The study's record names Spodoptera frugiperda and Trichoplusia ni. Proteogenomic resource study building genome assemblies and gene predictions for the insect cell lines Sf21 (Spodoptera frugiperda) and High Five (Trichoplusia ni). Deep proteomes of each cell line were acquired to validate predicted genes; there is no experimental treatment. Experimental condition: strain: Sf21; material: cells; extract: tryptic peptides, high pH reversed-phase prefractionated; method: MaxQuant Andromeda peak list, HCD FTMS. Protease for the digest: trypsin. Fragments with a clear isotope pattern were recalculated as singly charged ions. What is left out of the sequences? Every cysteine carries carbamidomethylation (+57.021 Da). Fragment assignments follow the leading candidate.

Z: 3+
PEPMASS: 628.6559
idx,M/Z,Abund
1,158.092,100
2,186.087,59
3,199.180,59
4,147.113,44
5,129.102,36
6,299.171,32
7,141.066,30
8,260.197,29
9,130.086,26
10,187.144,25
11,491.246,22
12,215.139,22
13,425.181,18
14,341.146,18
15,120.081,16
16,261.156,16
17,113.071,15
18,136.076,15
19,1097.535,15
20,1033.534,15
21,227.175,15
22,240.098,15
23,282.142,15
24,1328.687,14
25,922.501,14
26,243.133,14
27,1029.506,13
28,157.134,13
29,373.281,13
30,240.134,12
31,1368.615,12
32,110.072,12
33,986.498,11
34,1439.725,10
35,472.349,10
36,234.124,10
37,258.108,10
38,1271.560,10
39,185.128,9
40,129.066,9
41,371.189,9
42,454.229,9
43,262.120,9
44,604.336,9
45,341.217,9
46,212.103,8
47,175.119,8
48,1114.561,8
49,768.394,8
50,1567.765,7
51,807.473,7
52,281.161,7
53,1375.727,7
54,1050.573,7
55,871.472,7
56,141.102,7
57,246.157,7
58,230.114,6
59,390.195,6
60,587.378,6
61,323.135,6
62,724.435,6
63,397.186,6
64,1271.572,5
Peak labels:
147.113: y1 +K
260.197: y2 +L
373.281: y3 +L
187.144: y3(2+)
472.349: y4 +V
587.378: y5 +D
724.435: y6 +H
871.472: y7 +M(ox)
986.498: y8 +D
1114.561: y9 +Q
1328.687: y11 +TL
186.087: b2 +NA
299.171: b3 +L
129.102: y1-18
130.086: y1-17
807.473: y7-64
922.501: y8-64
1097.535: y9-17
1439.725: y12-17
1567.765: y13-18
281.161: b3-18
282.142: b3-17
158.092: a2
157.134: AL-28 internal
185.128: AL internal
199.180: LL-28 internal
212.103: QT-18 internal
215.139: TL internal
227.175: LL internal
230.114: QT internal
240.098: EQ-18 internal
243.133: LE internal
258.108: EQ internal
110.072: imm(H)
Best hit: NALEQTLQDM(ox)HDVLLK, 99%
Elemental formula: C80H134N22O28S
Matched intensity: 67%
Protein match: Carnitine O-acetyltransferase isoform X1 (LOC118273677, A0A9R0EZ22)
Species: Spodoptera frugiperda